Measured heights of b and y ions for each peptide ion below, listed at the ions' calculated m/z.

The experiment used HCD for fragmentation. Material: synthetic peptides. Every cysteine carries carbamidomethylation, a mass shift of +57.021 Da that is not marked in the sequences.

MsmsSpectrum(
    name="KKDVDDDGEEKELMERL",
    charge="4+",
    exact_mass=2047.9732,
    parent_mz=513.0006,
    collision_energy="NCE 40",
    mz=[129.102, 132.102, 257.197, 288.203, 372.224, 417.246, 459.758, 548.286, 586.320, 617.311, 661.370, 674.824, 732.338, 790.413, 918.508, 1047.550],
    intensity=[100, 32, 2, 10, 4, 15, 6, 32, 5, 9, 25, 4, 4, 17, 6, 2],
    label=["b2++", "y1+", "b2+", "y2+", "b3+", "y3+", "y7++", "y4+", "b5+", "y10++", "y5+", "y11++", "y12++", "y6+", "y7+", "y8+"]
)

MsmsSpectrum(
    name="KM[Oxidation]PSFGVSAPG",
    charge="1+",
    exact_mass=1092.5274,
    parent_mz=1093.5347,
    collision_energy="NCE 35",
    mz=[173.092, 244.129, 276.138, 373.190, 607.291, 664.312, 763.381, 818.404, 850.413, 921.450],
    intensity=[56, 17, 57, 37, 32, 17, 42, 100, 24, 81],
    label=["y2+", "y3+", "b2+", "b3+", "b5+", "b6+", "b7+", "y9+", "b8+", "b9+"]
)

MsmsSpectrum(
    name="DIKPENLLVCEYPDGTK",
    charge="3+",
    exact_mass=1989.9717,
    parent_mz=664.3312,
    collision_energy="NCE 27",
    mz=[147.113, 229.118, 248.160, 259.134, 305.182, 340.666, 349.179, 405.721, 420.209, 462.263, 485.203, 511.798, 517.262, 534.737, 583.309, 680.325, 697.352, 809.368, 810.436, 881.938, 923.520, 969.398, 1022.588, 1068.467, 1181.551, 1294.635, 1311.661],
    intensity=[3, 5, 2, 3, 12, 2, 6, 21, 2, 13, 32, 3, 56, 14, 5, 45, 42, 39, 86, 4, 43, 100, 17, 66, 7, 2, 3],
    label=["y1+", "b2+", "y2+", "y5++", "y3+", "y6++", "b6++", "b7++", "y4+", "b8++", "y8++", "b9++", "y5+", "y9++", "b5+", "y6+", "b6+", "y7+", "b7+", "y15++", "b8+", "y8+", "b9+", "y9+", "y10+", "y11+", "b11+"]
)

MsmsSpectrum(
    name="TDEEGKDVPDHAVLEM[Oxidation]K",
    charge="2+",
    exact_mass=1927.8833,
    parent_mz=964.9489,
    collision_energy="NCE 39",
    mz=[147.113, 217.082, 294.148, 346.124, 475.167, 536.275, 612.262, 647.781, 697.315, 775.310, 843.439, 874.379, 1055.519, 1086.459],
    intensity=[15, 100, 62, 56, 9, 31, 53, 46, 11, 71, 9, 43, 14, 35],
    label=["y1+", "b2+", "y2+", "b3+", "b4+", "y4+", "b11++", "b12++", "b13++", "b7+", "y7+", "b8+", "y9+", "b10+"]
)

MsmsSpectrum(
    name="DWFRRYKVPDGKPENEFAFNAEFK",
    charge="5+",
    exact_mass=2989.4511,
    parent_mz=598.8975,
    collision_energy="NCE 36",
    mz=[147.113, 247.634, 294.181, 302.114, 304.656, 378.190, 381.196, 384.542, 413.708, 416.893, 423.224, 455.235, 462.727, 474.242, 494.261, 516.940, 526.775, 549.291, 576.309, 592.306, 605.283, 608.304, 624.835, 630.320, 673.334, 682.349, 710.860, 722.357, 746.036, 755.372, 774.907, 823.434, 826.409, 887.955, 973.478, 1009.498],
    intensity=[38, 3, 100, 3, 3, 10, 2, 1, 1, 2, 22, 8, 2, 3, 68, 6, 17, 5, 16, 21, 2, 87, 7, 18, 71, 68, 15, 31, 21, 52, 27, 3, 31, 12, 4, 2],
    label=["y1+", "y4++", "y2+", "b2+", "y5++", "y6++", "b5++", "b8+++", "y7++", "b9+++", "y3+", "b10+++", "b6++", "b11+++", "y4+", "b12+++", "b7++", "b13+++", "b8++", "b14+++", "b4+", "y5+", "b9++", "b15+++", "b16+++", "b10++", "b11++", "b17+++", "b18+++", "y6+", "b12++", "b13++", "y7+", "b14++", "y8+", "b16++"]
)

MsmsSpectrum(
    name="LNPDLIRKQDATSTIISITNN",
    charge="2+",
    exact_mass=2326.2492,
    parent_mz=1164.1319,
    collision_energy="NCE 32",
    mz=[133.061, 228.134, 247.104, 348.151, 553.298, 661.352, 777.418, 822.483, 833.960, 890.502, 934.018, 1193.664, 1553.828, 1779.996],
    intensity=[17, 71, 45, 65, 27, 22, 80, 38, 97, 37, 55, 100, 27, 38],
    label=["y1+", "b2+", "y2+", "y3+", "b5+", "y6+", "b14++", "b7+", "b15++", "b16++", "b17++", "b10+", "b14+", "b16+"]
)

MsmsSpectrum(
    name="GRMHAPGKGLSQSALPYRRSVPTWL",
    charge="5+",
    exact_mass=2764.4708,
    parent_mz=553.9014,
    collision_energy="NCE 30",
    mz=[132.102, 173.089, 214.130, 241.618, 277.137, 345.170, 418.221, 446.732, 482.229, 503.274, 516.282, 546.790, 553.266, 625.348, 637.854, 687.053, 694.396, 706.060, 729.914, 738.411, 773.430, 837.460, 880.976, 966.029, 1058.587],
    intensity=[51, 8, 5, 86, 65, 4, 7, 8, 84, 8, 13, 9, 36, 8, 47, 7, 32, 8, 31, 100, 86, 20, 19, 23, 9],
    label=["y1+", "b3++", "b2+", "b4++", "b5++", "b3+", "b8++", "b9++", "b4+", "b10++", "y4+", "b11++", "b5+", "y16+++", "y10++", "y18+++", "y11++", "y19+++", "y12++", "y20+++", "y13++", "y14++", "y15++", "y17++", "y19++"]
)

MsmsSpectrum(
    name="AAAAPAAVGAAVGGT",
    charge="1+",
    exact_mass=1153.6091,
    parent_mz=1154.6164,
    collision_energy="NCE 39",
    mz=[120.066, 143.081, 177.087, 214.119, 234.108, 285.156, 333.177, 382.208, 404.214, 453.246, 524.283, 623.351, 631.341, 680.373, 751.410, 822.447, 870.468],
    intensity=[1, 32, 3, 100, 2, 49, 3, 80, 1, 64, 18, 4, 1, 11, 4, 1, 1],
    label=["y1+", "b2+", "y2+", "b3+", "y3+", "b4+", "y4+", "b5+", "y5+", "b6+", "b7+", "b8+", "y8+", "b9+", "b10+", "b11+", "y11+"]
)

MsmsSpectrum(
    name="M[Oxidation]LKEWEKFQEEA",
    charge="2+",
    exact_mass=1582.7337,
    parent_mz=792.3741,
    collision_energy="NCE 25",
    mz=[261.127, 348.140, 389.222, 476.199, 518.264, 618.808, 623.267, 662.314, 683.329, 704.344, 718.856, 747.850, 751.362, 833.386, 880.405, 961.481, 1066.484, 1195.527, 1236.608, 1323.622],
    intensity=[22, 12, 13, 17, 23, 24, 11, 41, 56, 15, 5, 100, 21, 37, 18, 16, 27, 30, 16, 18],
    label=["b2+", "y3+", "b3+", "y4+", "b4+", "b9++", "y5+", "y10++", "b10++", "b5+", "y11++", "b11++", "y6+", "b6+", "y7+", "b7+", "y8+", "y9+", "b9+", "y10+"]
)

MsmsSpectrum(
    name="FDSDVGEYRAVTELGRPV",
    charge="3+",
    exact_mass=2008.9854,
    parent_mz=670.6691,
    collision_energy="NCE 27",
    mz=[118.086, 215.139, 263.103, 350.135, 371.240, 428.262, 465.162, 535.233, 541.346, 549.325, 564.230, 570.751, 620.286, 621.251, 630.857, 695.378, 723.889, 771.436, 773.423, 830.936, 870.504, 874.452, 931.966, 941.541, 1140.496, 1239.564],
    intensity=[1, 37, 33, 5, 1, 6, 14, 1, 7, 2, 5, 2, 1, 1, 19, 8, 100, 15, 37, 18, 2, 83, 34, 3, 1, 1],
    label=["y1+", "y2+", "b2+", "b3+", "y3+", "y4+", "b4+", "b9++", "y5+", "y10++", "b5+", "b10++", "b11++", "b6+", "y11++", "y12++", "y13++", "y7+", "y14++", "y15++", "y8+", "y16++", "y17++", "y9+", "b10+", "b11+"]
)

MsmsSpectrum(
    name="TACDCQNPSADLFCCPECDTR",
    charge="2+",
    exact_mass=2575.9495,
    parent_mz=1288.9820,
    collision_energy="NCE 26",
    mz=[175.119, 276.167, 777.320, 850.282, 937.350, 1097.381, 1244.449, 1357.533, 1472.560, 1543.597, 1727.682, 1841.725],
    intensity=[10, 10, 84, 42, 56, 56, 45, 21, 40, 12, 100, 17],
    label=["y1+", "y2+", "y6+", "b7+", "y7+", "y8+", "y9+", "y10+", "y11+", "y12+", "y14+", "y15+"]
)

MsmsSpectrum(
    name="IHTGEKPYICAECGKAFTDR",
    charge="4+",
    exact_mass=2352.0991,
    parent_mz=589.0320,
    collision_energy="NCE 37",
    mz=[175.119, 251.150, 352.198, 391.194, 477.727, 538.262, 563.257, 609.299, 657.782, 714.324, 737.394, 794.416, 795.856, 844.382, 926.473, 954.446, 1083.489, 1154.526, 1314.557],
    intensity=[56, 100, 10, 21, 17, 49, 11, 92, 40, 33, 15, 34, 16, 45, 12, 33, 21, 18, 17],
    label=["y1+", "b2+", "b3+", "y3+", "y8++", "y4+", "y14+++", "y5+", "y11++", "y12++", "y6+", "y7+", "y13++", "y14++", "b8+", "y8+", "y9+", "y10+", "y11+"]
)

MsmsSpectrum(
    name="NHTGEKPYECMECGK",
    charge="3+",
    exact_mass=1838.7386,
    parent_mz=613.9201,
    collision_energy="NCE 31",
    mz=[147.113, 204.134, 252.109, 353.157, 364.165, 382.688, 392.643, 464.220, 493.208, 539.221, 587.222, 608.756, 624.248, 651.270, 667.316, 744.302, 784.279, 794.826, 913.321, 1076.385, 1173.437],
    intensity=[13, 15, 100, 12, 35, 3, 2, 2, 14, 10, 30, 5, 15, 13, 7, 36, 31, 76, 34, 18, 51],
    label=["y1+", "y2+", "b2+", "b3+", "y3+", "b7++", "y6++", "b8++", "y4+", "b5+", "y9++", "b10++", "y5+", "y10++", "b6+", "y12++", "y6+", "y13++", "y7+", "y8+", "y9+"]
)

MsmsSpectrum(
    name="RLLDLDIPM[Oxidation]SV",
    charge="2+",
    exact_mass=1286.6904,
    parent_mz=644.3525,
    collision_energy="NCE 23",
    mz=[118.086, 205.118, 270.192, 352.154, 363.711, 383.277, 420.253, 449.206, 468.779, 498.303, 542.297, 562.291, 585.813, 611.388, 677.317, 726.414, 790.401, 839.499, 905.428, 936.551, 1018.513, 1083.587, 1170.619],
    intensity=[1, 11, 1, 1, 1, 1, 1, 94, 4, 2, 5, 3, 4, 3, 1, 13, 1, 100, 1, 1, 1, 9, 1],
    label=["y1+", "y2+", "b2+", "y3+", "b6++", "b3+", "b7++", "y4+", "b8++", "b4+", "b9++", "y5+", "b10++", "b5+", "y6+", "b6+", "y7+", "b7+", "y8+", "b8+", "y9+", "b9+", "b10+"]
)